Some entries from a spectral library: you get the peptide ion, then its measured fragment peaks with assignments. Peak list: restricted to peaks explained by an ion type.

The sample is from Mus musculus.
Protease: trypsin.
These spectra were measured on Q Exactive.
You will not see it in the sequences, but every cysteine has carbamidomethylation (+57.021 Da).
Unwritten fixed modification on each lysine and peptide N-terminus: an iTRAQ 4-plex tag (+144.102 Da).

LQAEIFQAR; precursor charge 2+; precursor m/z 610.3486
120.081 <0.138> [imm. F]  145.108 <1.000> [intact tag]  158.092 <0.146> [y1-NH3]  175.119 <0.396> [y1]  230.198 <0.340> [a1]  246.156 <0.098> [y2]
258.193 <0.525> [b1]  329.146 <0.066> [internal QAE]  386.252 <0.098> [b2]  457.289 <0.084> [b3]  521.283 <0.107> [y4]  586.334 <0.226> [b4]
601.346 <0.115> [prec-H2O²⁺]  634.368 <0.196> [y5]  699.417 <0.104> [b5]  763.410 <0.142> [y6]  834.447 <0.321> [y7]  944.497 <0.152> [y8-H2O]
945.485 <0.137> [y8-NH3]  962.509 <0.523> [y8]
How sure: 99%

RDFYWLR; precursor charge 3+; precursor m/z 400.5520
112.087 <0.064> [imm. R-NH3]  120.081 <0.424> [imm. F]  136.076 <0.876> [imm. Y]  145.108 <0.169> [intact tag]  151.109 <0.163> [b1²⁺]  158.092 <0.194> [y1-NH3]
159.092 <0.867> [imm. W]  175.119 <1.000> [y1]  200.111 <0.056> [b2-NH3²⁺]  208.622 <0.677> [b2²⁺]  229.131 <0.075> [y3-NH3²⁺]  271.176 <0.183> [y2-NH3]
272.176 <0.172> [internal WL-CO]  282.155 <0.069> [b3²⁺]  288.203 <0.428> [y2]  300.170 <0.047> [internal WL]  322.154 <0.056> [internal YW-CO]  350.151 <0.045> [internal YW]
416.237 <0.221> [b2]  457.256 <0.068> [y3-NH3]  474.282 <0.394> [y3]  535.311 <0.129> [a3]  546.280 <0.139> [b3-NH3]  563.304 <0.101> [b3]
637.345 <0.085> [y4]  698.375 <0.209> [a4]  726.372 <0.116> [b4]  784.413 <0.056> [y5]
How sure: 99%